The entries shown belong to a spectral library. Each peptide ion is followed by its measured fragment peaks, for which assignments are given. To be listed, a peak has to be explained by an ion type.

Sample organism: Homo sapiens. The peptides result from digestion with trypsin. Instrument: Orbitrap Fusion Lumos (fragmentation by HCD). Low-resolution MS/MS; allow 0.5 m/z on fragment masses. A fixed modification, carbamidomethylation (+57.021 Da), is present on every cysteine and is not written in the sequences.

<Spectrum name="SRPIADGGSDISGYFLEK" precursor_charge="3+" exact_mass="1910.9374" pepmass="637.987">
<masses>244.07 258.07 276.16 341.19 377.68 412.30 422.11 454.25 478.84 525.23 536.27 598.22 640.25 737.26 754.31 756.30 757.33 843.34 844.35 956.34</masses>
<heights>21 15 10 17 10 10 12 16 14 13 13 22 16 11 15 34 13 78 32 100</heights>
<ann>"b2" "y2-H2O" "y2" "b3" "b8++" "b9-H2O++" "y7++" "b4" "b10++ or y8++" "b5" "y4" "b13-H2O++" "b6" "b8-NH3" "b8" "y6" "y6 isotope" "y7" "y7 isotope" "y8 or b10"</ann>
</Spectrum>
Estimated confidence: 99%

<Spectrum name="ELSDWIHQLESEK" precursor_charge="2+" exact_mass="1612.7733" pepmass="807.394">
<masses>147.12 159.10 215.11 225.16 243.13 258.08 276.14 312.18 363.10 435.58 445.16 474.16 492.24 585.29 603.23 605.26 606.32 613.28 631.21 686.53 715.28 716.30 733.31 734.27 798.57 870.34 871.30 881.34 983.45 984.44 992.41 1009.47 1010.50 1122.48 1169.47 1170.53 1233.45 1251.47 1284.51 1371.55 1372.53</masses>
<heights>23 29 58 14 20 14 12 11 40 11 14 10 23 26 15 24 10 15 14 52 10 20 35 13 82 100 43 19 41 19 11 14 10 12 24 16 10 13 16 29 26</heights>
<ann>"y1" "Imm-W" "a2" "b2-H2O" "b2" "y2-H2O" "y2" "b3-H2O" "y3" "y7++" "b4" "y4-H2O" "y4 or y8++" "y9++" "a5" "y5" "y5 isotope" "b5-H2O" "b5" "y11++" "y6-H2O" "y6-NH3 or a6" "y6" "y6 isotope" "prec-H2O++" "y7" "y7 isotope" "b7" "y8" "y8 isotope" "b8-NH3" "b8" "b8 isotope" "b9" "y9" "y9 isotope" "b10-H2O" "b10" "y10" "y11" "y11 isotope"</ann>
</Spectrum>
Estimated confidence: 99%